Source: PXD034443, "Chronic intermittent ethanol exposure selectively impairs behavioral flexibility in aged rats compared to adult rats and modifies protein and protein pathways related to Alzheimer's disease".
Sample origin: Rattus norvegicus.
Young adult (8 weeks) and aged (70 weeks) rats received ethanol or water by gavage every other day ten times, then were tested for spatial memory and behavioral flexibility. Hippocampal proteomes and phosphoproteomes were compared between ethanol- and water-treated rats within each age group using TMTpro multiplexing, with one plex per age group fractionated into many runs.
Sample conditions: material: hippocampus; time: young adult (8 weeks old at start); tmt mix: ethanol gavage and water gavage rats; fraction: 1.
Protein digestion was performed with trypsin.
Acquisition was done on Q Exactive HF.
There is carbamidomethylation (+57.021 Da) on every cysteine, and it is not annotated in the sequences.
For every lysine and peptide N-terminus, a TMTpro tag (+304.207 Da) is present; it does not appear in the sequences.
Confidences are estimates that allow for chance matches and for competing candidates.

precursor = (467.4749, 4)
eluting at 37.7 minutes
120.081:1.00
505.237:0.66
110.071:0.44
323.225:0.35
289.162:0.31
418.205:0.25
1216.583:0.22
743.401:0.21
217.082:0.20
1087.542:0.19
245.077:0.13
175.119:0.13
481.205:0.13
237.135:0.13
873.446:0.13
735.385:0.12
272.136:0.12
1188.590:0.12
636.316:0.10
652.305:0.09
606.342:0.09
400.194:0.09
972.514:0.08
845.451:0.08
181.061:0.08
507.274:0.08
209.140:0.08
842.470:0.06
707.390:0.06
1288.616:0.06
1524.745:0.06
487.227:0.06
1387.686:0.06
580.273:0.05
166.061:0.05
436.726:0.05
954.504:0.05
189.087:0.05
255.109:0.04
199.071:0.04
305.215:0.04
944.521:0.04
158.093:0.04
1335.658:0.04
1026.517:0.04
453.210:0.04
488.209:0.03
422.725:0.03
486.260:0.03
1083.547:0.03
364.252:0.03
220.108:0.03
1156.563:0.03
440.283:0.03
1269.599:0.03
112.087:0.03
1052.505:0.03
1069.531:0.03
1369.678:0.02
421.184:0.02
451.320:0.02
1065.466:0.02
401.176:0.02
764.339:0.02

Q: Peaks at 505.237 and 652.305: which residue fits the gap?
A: With a residue mass of 147.068, phenylalanine (F) matches the gap of 147.068.

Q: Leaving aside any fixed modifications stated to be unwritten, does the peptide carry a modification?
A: No.

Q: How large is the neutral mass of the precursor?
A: From (m/z − 1.00728) × 4 we get 1865.870 Da.

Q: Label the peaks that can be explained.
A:
175.12 → y(1)
289.16 → y(2)
418.21 → y(3)
505.24 → y(4)
652.31 → y(5)
486.26 → b(6)^2+
158.09 → y(1)-17
272.14 → y(2)-17
400.19 → y(3)-18
401.18 → y(3)-17
487.23 → y(4)-18
488.21 → y(4)-17
189.09 → internal SE-28
199.07 → internal SE-18
209.14 → internal VH-28
217.08 → internal SE
237.14 → internal VH
245.08 → internal DE
110.07 → immonium H
112.09 → immonium R-17
120.08 → immonium F
305.22 → cleaved tag

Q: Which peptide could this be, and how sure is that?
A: DEVHVSDEFSENR (confident, 99%)

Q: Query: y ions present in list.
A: y1, y2, y3, y4 and y5.

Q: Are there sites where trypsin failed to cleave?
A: Zero missed sites.